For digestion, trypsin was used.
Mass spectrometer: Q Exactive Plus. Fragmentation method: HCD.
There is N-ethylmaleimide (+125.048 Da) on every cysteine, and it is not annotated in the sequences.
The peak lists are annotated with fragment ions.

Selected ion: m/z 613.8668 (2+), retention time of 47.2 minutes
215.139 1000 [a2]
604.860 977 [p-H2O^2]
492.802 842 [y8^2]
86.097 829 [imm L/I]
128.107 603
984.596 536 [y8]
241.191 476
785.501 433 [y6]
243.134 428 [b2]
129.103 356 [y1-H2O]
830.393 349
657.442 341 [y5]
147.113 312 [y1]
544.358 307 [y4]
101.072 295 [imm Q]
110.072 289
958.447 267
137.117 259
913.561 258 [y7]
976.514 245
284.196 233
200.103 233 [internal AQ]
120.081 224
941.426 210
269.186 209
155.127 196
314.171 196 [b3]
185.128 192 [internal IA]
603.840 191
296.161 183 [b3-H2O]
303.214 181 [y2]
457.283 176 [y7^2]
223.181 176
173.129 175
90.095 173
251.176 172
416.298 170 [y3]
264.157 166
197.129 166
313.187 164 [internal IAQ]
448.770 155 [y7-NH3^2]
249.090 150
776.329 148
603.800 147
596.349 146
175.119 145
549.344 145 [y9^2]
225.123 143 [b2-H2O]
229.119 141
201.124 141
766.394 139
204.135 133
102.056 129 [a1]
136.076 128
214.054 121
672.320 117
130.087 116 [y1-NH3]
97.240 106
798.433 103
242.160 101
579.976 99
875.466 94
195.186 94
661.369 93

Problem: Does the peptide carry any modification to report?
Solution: None to report.

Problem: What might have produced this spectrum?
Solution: EIAQQLQLRK, probability 99%

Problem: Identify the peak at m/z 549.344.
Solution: m/z 549.344 represents y9^2, namely the last 9 residues (IAQQLQLRK), charge 2+.

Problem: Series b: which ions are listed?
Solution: b2 and b3.

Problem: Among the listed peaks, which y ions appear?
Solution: y1, y2, y3, y4, y5, y6, y7, y8 and y9.